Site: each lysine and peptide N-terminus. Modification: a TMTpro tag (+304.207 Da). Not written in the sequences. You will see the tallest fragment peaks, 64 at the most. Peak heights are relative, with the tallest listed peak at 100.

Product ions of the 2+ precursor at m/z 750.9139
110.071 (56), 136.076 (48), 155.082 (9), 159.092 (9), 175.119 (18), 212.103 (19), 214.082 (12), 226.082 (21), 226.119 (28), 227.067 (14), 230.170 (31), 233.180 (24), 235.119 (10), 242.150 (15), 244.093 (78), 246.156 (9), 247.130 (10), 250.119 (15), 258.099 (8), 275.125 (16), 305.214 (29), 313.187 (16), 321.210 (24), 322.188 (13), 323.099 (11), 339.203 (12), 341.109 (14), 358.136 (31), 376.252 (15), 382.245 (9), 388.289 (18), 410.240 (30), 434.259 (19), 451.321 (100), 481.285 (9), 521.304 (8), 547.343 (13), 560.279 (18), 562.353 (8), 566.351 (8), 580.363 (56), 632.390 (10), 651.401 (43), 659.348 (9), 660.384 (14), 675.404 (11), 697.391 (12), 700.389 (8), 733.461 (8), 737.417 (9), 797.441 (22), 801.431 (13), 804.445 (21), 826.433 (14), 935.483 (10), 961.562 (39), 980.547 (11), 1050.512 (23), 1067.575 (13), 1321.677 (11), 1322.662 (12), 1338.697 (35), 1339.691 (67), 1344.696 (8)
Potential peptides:
  ELQEMDK, probability 0.99
Modifications: only the fixed ones
Formula: C52[13C]14H111N11[15N]4O21S
Error: -1.2 ppm
Explained intensity: 20%
Cleavages seen: 6 of 6
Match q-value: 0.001
Protein: Rho GDP-dissociation inhibitor 2 (Arhgdib, Q61599)
Residues: 33-39
Assignments: y1+ at 451.321 | y2+ at 566.351 | y3+ at 697.391 | y4+ at 826.433 | y6+ at 1067.575 | b1+ at 434.259 | b2+ at 547.343 | b3+ at 675.404 | b4+ at 804.445 | b5+ at 935.483 | b6+ at 1050.512 | intact tag at 305.214

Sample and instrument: This one is from Mus musculus. The sample: extract: streptavidin-enriched biotinylated proteins; fraction: fraction 3. The protease here was trypsin. These are HCD spectra.